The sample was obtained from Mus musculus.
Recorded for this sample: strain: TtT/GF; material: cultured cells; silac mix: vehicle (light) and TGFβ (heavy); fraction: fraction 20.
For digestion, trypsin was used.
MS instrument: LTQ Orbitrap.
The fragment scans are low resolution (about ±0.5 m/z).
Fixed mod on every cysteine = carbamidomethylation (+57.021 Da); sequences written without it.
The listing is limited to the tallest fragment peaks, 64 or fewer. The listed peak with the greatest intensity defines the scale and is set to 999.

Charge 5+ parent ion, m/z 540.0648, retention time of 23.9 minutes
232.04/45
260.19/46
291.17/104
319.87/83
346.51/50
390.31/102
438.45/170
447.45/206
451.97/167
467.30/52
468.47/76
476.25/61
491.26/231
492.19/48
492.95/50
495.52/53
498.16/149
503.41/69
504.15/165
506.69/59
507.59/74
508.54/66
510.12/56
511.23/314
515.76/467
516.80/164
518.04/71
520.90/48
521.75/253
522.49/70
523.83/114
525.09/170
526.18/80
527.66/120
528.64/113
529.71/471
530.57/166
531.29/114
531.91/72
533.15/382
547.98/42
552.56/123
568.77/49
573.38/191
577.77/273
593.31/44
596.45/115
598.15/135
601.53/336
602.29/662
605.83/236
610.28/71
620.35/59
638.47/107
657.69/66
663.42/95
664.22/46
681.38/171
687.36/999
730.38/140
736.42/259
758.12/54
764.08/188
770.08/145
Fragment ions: 687.36 [b19+++ or y20-H2O+++], 602.29 [b16+++ or b5-H2O], 491.26 [y5 or b4], 447.45 [y9++], 638.47 [y6], 291.17 [y3], 390.31 [y4], 319.87 [y6++], 260.19 [b2], 232.04 [a2]
Potential peptides:
#1 CVACEASKPTHKPHEAPSAFTVGSK (prob. 0.95)
Mods: only the fixed ones
Cleavages seen: 5 of 24
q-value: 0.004
Protein match: E3 SUMO-protein ligase RanBP2 (Ranbp2, Q9ERU9)
Taxon: Mus musculus
Measured neutral mass: 2695.288 Da